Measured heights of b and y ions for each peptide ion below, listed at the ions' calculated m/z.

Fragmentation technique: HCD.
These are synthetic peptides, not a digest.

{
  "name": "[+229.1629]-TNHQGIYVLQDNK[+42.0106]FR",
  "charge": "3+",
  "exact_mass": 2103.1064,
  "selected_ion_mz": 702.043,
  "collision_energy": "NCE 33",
  "mzs": [175.119,291.664,322.187,355.693,384.204,425.214,440.746,445.261,481.756,492.293,522.277,571.811,582.320,606.336,628.353,710.378,721.363,767.400,849.421,880.484,962.505,1043.547,1061.574,1142.616,1224.637,1337.721,1394.743],
  "intensities": [0.050,0.070,0.040,0.330,1.000,0.010,0.610,0.080,0.010,0.020,0.520,0.180,0.220,0.160,0.030,0.040,0.150,0.050,0.240,0.040,0.290,0.030,0.140,0.020,0.150,0.010,0.050],
  "annotation": ["y1","b3++","y2","b4++","b5++","y6++","b6++","b2","y7++","y3","b7++","b8++","b3","y4","b9++","b4","y5","b5","y6","b6","y7","b7","y8","b8","y9","y10","y11"]
}

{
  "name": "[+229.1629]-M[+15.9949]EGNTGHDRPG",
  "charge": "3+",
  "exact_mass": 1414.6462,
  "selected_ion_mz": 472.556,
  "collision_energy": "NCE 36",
  "mzs": [173.092,291.143,319.654,329.193,370.178,377.206,427.199,444.220,455.710,506.248,520.231,563.270,581.279,638.300,677.313,739.348,835.382,853.391,1039.455],
  "intensities": [0.270,0.850,0.270,0.430,0.150,0.200,0.040,1.000,0.040,0.180,0.060,0.180,0.720,0.750,0.230,0.250,0.070,0.040,0.040],
  "annotation": ["y2","y5++","y6++","y3","y7++","b1","y8++","y4","y9++","b2","y10++","b3","y5","y6","b4","y7","b6","y8","y10"]
}

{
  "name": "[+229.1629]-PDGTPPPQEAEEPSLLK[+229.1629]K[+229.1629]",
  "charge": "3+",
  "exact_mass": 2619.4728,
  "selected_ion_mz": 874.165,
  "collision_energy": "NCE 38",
  "mzs": [367.270,376.276,423.812,442.250,480.355,499.271,523.871,572.397,600.319,636.918,697.372,701.440,733.534,736.958,794.425,801.479,846.618,865.509,914.035,959.702,962.561,1011.088,1019.536,1046.734,1143.786,1148.578,1219.616,1272.829,1348.658,1401.872,1472.909,1477.701],
  "intensities": [0.020,0.170,0.030,0.350,0.040,0.150,0.020,0.550,1.000,0.090,0.050,0.040,0.140,0.070,0.030,0.030,0.090,0.020,0.100,0.040,0.180,0.160,0.040,0.050,0.280,0.020,0.010,0.050,0.020,0.030,0.030,0.020],
  "annotation": ["y2++","y1","y3++","b2","y4++","b3","y5++","y6++","b4","y7++","b5","y8++","y2","y9++","b6","y10++","y3","y11++","y12++","y4","y13++","y14++","b8","y5","y6","b9","b10","y7","b11","y8","y9","b12"]
}

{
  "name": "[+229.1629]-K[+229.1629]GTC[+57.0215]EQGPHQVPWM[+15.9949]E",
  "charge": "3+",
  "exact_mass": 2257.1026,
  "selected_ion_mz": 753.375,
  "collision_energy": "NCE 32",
  "mzs": [148.060,295.096,453.268,481.175,517.789,578.228,581.818,587.428,610.329,658.855,677.296,727.385,791.414,840.948,1034.570,1162.629,1219.651],
  "intensities": [0.050,0.250,0.020,0.100,0.050,0.440,0.080,0.040,0.290,0.060,0.060,0.600,1.000,0.480,0.040,0.040,0.040],
  "annotation": ["y1","y2","b4++","y3","b5++","y4","b6++","b1","b7++","b8++","y5","b9++","b10++","b11++","b5","b6","b7"]
}

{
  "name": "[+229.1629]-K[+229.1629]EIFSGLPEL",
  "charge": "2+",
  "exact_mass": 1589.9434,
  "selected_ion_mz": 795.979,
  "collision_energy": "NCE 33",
  "mzs": [261.145,358.197,471.281,532.331,560.842,587.428,617.384,665.910,730.432,829.555,976.623,1063.655,1120.677,1233.761],
  "intensities": [0.040,0.820,0.020,0.080,0.590,0.030,1.000,0.050,0.270,0.040,0.040,0.030,0.140,0.340],
  "annotation": ["y2","y3","y4","b5++","b6++","b1","b7++","b8++","b9++","b3","b4","b5","b6","b7"]
}

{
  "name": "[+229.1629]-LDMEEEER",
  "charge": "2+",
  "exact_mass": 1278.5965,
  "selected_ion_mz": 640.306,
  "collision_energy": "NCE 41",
  "mzs": [175.119,304.162,343.254,433.204,458.281,562.247,589.322,691.289,718.364,822.330,847.407,937.357,976.449],
  "intensities": [1.000,0.440,0.170,0.170,0.690,0.160,0.250,0.050,0.440,0.530,0.340,0.150,0.160],
  "annotation": ["y1","y2","b1","y3","b2","y4","b3","y5","b4","y6","b5","y7","b6"]
}

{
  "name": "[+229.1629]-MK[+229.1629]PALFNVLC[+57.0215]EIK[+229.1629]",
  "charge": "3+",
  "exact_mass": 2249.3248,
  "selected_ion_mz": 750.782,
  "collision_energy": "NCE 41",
  "mzs": [359.738,361.211,376.276,408.264,443.783,489.360,500.325,573.859,618.402,630.881,680.415,718.469,736.957,778.433,815.521,886.558,891.517,945.568,990.586,999.643,1104.628,1146.711,1251.697,1260.754,1359.822,1532.871],
  "intensities": [0.120,0.080,0.420,0.020,0.360,0.280,0.420,0.380,0.180,1.000,0.170,0.140,0.040,0.350,0.020,0.070,0.200,0.010,0.050,0.080,0.070,0.030,0.020,0.080,0.010,0.010],
  "annotation": ["b2++","b1","y1","b3++","b4++","y2","b5++","b6++","y3","b7++","b8++","b2","b9++","y4","b3","b4","y5","y12++","y6","b5","y7","b6","y8","b7","b8","y11"]
}

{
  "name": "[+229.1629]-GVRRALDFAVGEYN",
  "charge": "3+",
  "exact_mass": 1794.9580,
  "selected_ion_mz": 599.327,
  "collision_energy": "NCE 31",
  "mzs": [133.061,296.124,349.735,441.795,482.188,499.309,572.843,581.257,608.362,657.896,686.407,750.928,799.362,832.460],
  "intensities": [0.400,0.210,0.010,0.010,0.010,0.580,0.040,0.010,0.170,0.130,0.180,1.000,0.020,0.210],
  "annotation": ["y1","y2","b4++","b6++","y4","b7++","b8++","y5","b9++","b10++","b11++","b12++","y7","b13++"]
}